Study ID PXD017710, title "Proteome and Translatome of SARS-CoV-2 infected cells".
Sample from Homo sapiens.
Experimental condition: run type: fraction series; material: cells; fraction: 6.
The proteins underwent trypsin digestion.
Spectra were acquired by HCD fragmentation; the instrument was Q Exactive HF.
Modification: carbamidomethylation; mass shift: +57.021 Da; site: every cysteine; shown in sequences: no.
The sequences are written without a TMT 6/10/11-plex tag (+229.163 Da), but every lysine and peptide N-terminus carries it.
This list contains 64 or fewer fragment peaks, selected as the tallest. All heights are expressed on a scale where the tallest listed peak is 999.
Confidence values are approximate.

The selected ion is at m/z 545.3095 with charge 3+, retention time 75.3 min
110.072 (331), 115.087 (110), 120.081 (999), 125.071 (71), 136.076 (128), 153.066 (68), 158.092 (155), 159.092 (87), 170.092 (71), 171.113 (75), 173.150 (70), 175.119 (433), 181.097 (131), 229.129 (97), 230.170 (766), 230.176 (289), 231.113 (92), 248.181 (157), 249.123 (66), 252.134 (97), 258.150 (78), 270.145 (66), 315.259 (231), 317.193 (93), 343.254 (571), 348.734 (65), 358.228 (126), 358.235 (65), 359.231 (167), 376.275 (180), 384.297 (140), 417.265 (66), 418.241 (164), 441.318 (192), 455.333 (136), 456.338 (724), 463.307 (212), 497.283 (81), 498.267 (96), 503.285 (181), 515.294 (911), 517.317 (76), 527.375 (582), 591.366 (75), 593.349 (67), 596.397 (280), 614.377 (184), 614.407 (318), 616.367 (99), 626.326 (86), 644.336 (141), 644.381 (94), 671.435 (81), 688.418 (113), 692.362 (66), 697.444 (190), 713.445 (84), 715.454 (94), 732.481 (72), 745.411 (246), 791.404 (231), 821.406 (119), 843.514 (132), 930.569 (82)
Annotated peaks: y1 +R (175.119); y3 +AA (317.193); y4 +T (418.241); y5 +P (515.294); y5^2 (258.150); y6 +E (644.336); y7 +F (791.404); b1 +I (343.254); b2 +L (456.338); b3 +A (527.375); b4 +S (614.407); b5 +T (715.454); b6 +Q (843.514); y1-NH3 (158.092); y2-NH3 (229.129); y5-H2O (497.283); y5-NH3 (498.267); y6-H2O (626.326); b4-H2O (596.397); b5-H2O (697.444); a1 (315.259); internal PTA-H2O (252.134); internal PTA (270.145); imm(F) (120.081); tag ion (230.170)
Proposed peptide: ILASTQFEPTAAR
Match probability: 0.99
Alternative assignments: -
Calculated mass: 1632.9038 Da
Precursor mass error: +1.7 ppm
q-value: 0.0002
Organism: Homo sapiens
Observed mass: 1632.907 Da